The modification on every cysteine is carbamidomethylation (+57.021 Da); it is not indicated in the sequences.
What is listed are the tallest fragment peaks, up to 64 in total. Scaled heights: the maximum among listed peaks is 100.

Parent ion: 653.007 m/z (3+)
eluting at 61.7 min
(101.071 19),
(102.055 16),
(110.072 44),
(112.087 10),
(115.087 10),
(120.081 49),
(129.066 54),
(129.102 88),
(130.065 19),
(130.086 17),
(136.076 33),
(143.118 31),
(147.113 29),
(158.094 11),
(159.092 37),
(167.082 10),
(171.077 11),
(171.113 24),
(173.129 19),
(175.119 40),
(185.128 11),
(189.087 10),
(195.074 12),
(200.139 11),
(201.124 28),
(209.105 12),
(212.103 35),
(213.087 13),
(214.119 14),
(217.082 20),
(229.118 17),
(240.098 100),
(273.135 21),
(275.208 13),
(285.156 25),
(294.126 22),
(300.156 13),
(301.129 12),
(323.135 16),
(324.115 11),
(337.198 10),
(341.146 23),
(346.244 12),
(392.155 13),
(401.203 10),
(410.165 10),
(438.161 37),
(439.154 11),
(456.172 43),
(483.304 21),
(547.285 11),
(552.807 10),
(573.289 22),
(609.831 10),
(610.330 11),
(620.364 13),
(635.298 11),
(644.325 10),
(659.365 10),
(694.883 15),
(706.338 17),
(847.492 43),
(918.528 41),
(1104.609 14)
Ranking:
1. (-17.03)-QQTDIAVNWAGGLHHAKK (0.99)
Mods: cyclisation to pyroglutamate on the N-terminus; Molecular formula: C87H133N27O25; Theoretical neutral mass: 1955.9966 Da; Matched intensity: 72%; Bond coverage: 14 of 17; From protein: Histone deacetylase 1 (HDAC1, Q13547); Measured neutral mass: 1955.999 Da
Fragment matches: 101.071 is imm Q | 110.072 is imm H | 129.066 is int AG | 129.102 is y1-H2O | 130.086 is y1-NH3 | 143.118 is int AV-CO | 147.113 is y1 | 159.092 is imm W | 171.113 is int AV | 185.128 is int IA | 189.087 is int TD-CO | 200.139 is int AK | 201.124 is int DI-CO | 209.105 is int HA | 212.103 is a2 | 214.119 is int VN | 217.082 is int TD | 229.118 is int DI | 240.098 is b2 | 273.135 is int NW-CO | 275.208 is y2 | 285.156 is int AVN | 300.156 is int DIA | 301.129 is int NW | 323.135 is b3-H2O | 337.198 is int HAK | 341.146 is b3 | 346.244 is y3 | 401.203 is int TDIA | 438.161 is b4-H2O | 456.172 is b4 | 483.304 is y4 | 552.807 is y10^2+ | 609.831 is y11^2+ | 610.330 is y11^2+ isotope | 620.364 is y5 | 659.365 is y12^2+ | 694.883 is y13^2+ | 847.492 is y8 | 918.528 is y9 | 1104.609 is y10

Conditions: Species: Homo sapiens. The sample: material: peripheral blood mononuclear cells; treatment: inflammatory stimulation plus dexamethasone; extract: nuclear proteins; method: Q Exactive LC-MS/MS. The sample was digested using trypsin. How were the ions fragmented? By HCD.